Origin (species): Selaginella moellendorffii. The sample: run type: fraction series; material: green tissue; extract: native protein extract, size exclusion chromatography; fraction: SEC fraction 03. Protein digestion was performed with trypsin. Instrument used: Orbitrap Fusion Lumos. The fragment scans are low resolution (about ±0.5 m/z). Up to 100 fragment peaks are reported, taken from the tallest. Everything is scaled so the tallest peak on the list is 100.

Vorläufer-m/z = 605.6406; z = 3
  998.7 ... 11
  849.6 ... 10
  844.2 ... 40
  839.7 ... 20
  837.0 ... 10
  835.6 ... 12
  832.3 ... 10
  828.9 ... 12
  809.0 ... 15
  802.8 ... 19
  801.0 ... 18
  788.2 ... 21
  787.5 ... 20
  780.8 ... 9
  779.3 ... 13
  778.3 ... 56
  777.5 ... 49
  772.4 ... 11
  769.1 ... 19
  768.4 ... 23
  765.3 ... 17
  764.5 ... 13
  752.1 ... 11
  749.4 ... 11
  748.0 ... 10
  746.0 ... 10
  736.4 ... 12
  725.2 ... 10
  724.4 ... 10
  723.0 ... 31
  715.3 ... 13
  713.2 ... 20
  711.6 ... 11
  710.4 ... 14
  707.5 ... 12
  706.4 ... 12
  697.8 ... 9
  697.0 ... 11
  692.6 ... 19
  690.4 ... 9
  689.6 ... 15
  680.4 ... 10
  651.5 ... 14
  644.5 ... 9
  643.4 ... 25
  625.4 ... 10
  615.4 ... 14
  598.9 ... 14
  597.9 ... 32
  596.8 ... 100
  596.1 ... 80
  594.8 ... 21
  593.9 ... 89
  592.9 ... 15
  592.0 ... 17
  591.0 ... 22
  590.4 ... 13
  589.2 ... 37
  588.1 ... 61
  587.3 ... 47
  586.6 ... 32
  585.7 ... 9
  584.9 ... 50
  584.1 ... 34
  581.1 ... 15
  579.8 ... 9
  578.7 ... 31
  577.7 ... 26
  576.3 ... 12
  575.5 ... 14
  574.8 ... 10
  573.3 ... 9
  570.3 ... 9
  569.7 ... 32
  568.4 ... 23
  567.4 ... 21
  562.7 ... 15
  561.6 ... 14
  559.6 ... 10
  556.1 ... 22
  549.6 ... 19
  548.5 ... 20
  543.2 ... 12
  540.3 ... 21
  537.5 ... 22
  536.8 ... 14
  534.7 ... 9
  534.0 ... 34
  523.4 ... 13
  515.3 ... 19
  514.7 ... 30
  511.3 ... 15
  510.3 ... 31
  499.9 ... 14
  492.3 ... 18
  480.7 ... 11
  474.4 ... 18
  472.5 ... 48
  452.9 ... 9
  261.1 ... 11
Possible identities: {"KLESWVEYHEIPER": "firm"}
Mods: none
Elemental formula: C83H123N21O25
Theoretical neutral mass: 1813.8999 Da
Explained intensity: 11%
Bonds covered: 8 of 13
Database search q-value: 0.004
Peaks accounted for: [(472.5, "y7++"), (536.8, "y8++"), (586.6, "y9++"), (643.4, "y5"), (651.5, "b10++"), (723.0, "y11++"), (787.5, "y12++"), (844.2, "y13++")]